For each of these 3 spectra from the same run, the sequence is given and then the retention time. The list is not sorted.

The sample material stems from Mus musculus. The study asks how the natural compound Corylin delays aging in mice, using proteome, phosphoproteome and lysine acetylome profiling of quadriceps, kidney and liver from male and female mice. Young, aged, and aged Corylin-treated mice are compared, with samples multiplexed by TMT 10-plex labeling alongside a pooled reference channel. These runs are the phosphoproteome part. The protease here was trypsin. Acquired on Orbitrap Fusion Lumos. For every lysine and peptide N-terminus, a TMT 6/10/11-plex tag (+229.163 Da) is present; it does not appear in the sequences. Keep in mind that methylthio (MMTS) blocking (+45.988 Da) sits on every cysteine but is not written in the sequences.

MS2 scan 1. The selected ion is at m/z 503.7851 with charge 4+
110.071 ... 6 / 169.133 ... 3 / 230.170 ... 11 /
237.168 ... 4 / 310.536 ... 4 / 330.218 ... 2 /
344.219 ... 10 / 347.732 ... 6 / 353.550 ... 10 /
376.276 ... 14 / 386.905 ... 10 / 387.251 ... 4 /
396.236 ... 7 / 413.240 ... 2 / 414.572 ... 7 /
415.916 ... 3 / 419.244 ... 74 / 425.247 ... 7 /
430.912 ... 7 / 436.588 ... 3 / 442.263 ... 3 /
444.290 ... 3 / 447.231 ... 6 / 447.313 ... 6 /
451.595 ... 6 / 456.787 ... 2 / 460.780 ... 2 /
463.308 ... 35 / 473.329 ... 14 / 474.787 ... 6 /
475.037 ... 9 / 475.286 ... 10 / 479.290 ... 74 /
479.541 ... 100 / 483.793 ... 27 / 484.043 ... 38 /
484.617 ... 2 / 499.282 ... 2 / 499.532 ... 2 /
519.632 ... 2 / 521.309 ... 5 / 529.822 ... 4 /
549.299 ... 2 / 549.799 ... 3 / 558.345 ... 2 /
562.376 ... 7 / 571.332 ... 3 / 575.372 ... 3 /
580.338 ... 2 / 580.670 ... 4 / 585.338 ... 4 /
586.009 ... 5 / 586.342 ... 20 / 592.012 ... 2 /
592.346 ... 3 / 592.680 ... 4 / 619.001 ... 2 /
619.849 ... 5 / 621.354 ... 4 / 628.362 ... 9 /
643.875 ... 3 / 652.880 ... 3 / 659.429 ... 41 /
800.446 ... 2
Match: KADREQS[+79.9663]PVSK
Conf.: 99%
Peaks accounted for: 230.170 cleaved tag | 310.536 b4³⁺ | 330.218 y4²⁺ | 353.550 b5³⁺ | 376.276 y1 | 387.251 b3²⁺ | 396.236 b6³⁺ | 456.787 b4-NH3²⁺ | 463.308 y2 | 479.290 p-H3PO4⁴⁺ | 479.541 p-H3PO4⁴⁺ M+1 | 499.282 p-H2O⁴⁺ | 499.532 p-NH3⁴⁺ | 521.309 b5-NH3²⁺ | 529.822 b5²⁺ | 562.376 y3 | 571.332 y8-H3PO4²⁺ | 585.338 b6-NH3²⁺ | 628.362 b7-H3PO4²⁺ | 659.429 y4
RT: 21.0 min

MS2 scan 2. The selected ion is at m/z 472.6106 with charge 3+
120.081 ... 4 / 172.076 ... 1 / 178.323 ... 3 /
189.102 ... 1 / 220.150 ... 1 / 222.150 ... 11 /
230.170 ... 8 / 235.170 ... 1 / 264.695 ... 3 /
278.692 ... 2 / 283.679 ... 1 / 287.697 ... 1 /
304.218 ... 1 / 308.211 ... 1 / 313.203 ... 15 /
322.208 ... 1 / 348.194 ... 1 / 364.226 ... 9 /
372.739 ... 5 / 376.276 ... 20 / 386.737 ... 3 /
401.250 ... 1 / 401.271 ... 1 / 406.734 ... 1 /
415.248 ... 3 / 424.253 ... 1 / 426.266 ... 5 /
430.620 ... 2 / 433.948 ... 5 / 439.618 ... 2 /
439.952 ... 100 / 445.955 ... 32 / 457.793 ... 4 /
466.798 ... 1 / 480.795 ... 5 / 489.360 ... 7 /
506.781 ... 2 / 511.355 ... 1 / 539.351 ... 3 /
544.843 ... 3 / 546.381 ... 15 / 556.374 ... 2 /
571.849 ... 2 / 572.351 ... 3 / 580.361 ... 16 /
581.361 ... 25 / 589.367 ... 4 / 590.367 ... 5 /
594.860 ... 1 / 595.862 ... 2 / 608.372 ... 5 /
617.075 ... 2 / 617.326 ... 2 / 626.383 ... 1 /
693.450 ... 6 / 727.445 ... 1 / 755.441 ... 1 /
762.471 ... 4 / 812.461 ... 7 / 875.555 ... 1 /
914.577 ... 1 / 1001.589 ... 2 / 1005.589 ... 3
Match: GRLS[+79.9663]FGIK
Conf.: 99%
Peaks accounted for: 120.081 immonium F | 222.150 b2²⁺ | 230.170 cleaved tag | 278.692 b3²⁺ | 313.203 b4-H3PO4²⁺ | 376.276 y1 | 386.737 b5-H3PO4²⁺ | 415.248 b6-H3PO4²⁺ | 426.266 b2-NH3 | 439.952 p-H3PO4³⁺ | 489.360 y2 | 539.351 b3-NH3 | 546.381 y3 | 556.374 b3 | 693.450 y4 | 762.471 y5-H3PO4 | 875.555 y6-H3PO4
RT: 55.3 min

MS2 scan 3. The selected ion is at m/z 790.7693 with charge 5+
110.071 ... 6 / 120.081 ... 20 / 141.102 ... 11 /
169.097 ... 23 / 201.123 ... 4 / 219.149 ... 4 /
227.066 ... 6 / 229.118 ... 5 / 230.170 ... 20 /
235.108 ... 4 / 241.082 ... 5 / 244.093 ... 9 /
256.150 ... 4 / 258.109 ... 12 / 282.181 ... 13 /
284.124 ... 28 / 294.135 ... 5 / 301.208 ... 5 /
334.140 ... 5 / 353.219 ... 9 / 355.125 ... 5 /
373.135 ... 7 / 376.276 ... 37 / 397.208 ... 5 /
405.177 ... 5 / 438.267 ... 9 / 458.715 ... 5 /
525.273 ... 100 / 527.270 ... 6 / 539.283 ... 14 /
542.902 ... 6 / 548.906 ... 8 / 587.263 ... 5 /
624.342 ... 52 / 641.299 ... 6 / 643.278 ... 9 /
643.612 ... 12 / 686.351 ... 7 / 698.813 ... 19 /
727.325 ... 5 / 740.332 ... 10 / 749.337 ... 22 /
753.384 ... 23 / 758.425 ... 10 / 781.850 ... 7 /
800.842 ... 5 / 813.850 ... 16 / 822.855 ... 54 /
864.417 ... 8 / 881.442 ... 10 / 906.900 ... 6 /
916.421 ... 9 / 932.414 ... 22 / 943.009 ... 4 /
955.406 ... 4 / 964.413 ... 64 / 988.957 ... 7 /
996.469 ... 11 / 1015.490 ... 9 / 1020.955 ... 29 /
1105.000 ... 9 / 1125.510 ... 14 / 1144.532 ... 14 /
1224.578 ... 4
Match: AHCLSEVEHDTM[+15.9949]PADLPAIAADFVEDQEVCK
Conf.: 99%
Peaks accounted for: 110.071 immonium H | 120.081 immonium F | 141.102 internal PA-CO | 169.097 internal PA | 201.123 internal LS | 229.118 internal EV | 230.170 cleaved tag | 244.093 internal DQ | 258.109 internal QE | 282.181 internal LPA | 284.124 internal PAD | 294.135 b3²⁺ | 301.208 b1 | 334.140 internal ADF | 353.219 internal PAIA | 355.125 internal EDQ-H2O | 373.135 internal EDQ | 376.276 y1 | 397.208 internal PADL | 405.177 internal AADF | 438.267 b2 | 458.715 b6²⁺ | 525.273 y2 | 539.283 internal PAIAAD | 548.906 b12³⁺ | 587.263 b3 | 624.342 y3 | 641.299 b9²⁺ | 643.278 b15³⁺ | 643.612 b15³⁺ M+1 | 698.813 b10²⁺ | 740.332 b11-H2O²⁺ | 749.337 b11²⁺ | 753.384 y4 | 813.850 b12-H2O²⁺ | 822.855 b12²⁺ | 864.417 y5-NH3 | 881.442 y5 | 906.900 b14²⁺ | 916.421 b6 | 955.406 b15-H2O²⁺ | 964.413 b15²⁺ | 996.469 y6 | 1015.490 b7 | 1020.955 b16²⁺ | 1105.000 b18²⁺ | 1125.510 y7 | 1144.532 b8 | 1224.578 y8
RT: 80.6 min